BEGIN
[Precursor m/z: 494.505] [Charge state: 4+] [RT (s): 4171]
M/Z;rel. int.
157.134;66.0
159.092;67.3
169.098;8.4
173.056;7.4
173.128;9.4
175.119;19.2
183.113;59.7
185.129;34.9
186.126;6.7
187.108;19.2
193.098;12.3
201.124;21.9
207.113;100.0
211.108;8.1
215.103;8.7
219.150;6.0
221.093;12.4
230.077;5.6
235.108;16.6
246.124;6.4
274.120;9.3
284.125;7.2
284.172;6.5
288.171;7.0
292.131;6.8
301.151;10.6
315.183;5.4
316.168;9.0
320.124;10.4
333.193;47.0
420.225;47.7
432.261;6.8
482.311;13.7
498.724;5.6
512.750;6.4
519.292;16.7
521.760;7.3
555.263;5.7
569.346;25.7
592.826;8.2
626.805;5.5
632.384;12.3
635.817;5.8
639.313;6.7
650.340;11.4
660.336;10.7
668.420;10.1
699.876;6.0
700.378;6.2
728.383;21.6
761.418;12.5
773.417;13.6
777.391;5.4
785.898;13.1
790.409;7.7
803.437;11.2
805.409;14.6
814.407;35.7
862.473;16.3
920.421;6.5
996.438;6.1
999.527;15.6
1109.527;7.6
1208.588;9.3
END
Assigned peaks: 333.193: y2 +WK, 420.225: y3 +S, 519.292: y4 +V, 632.384: y5 +L, 761.418: y6 +E, 862.473: y7 +T, 999.527: y8 +H, 592.826: y9^2+ +K(cam), 650.340: y10^2+ +D, 699.876: y11^2+ +V, 728.383: y12^2+ +G, 785.898: y13^2+ +D, 814.407: y14^2+ +G, 185.129: b2 +IA, 315.183: y2-18, 316.168: y2-17, 777.391: y13-17^2+, 805.409: y14-18^2+, 157.134: a2, 169.098: int. VS-18, 173.056: int. GD, 187.108: int. VS, 193.098: int. YG-28, 207.113: int. AY-28, 215.103: int. VD, 221.093: int. YG, 230.077: int. GDG, 235.108: int. AY, 246.124: int. SW-28, 274.120: int. SW, 292.131: int. AYG, 301.151: int. DK(cam), 159.092: immonium W, 700.378: y11^2+ isotope
Top candidate: IAYGDGVDK(cam)HTELVSWK
Probability correct: 85%
Modified residues: carbamidomethylation on K9; Chemical formula: C89H135N23O28; Bonds covered: 14 of 16; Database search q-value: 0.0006; Stretches of unproven order: I1-A2, W16-K17

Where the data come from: The sample originates from Bombyx mori. Cleaved with trypsin. Instrument: Orbitrap Exploris 480 (fragmentation by HCD).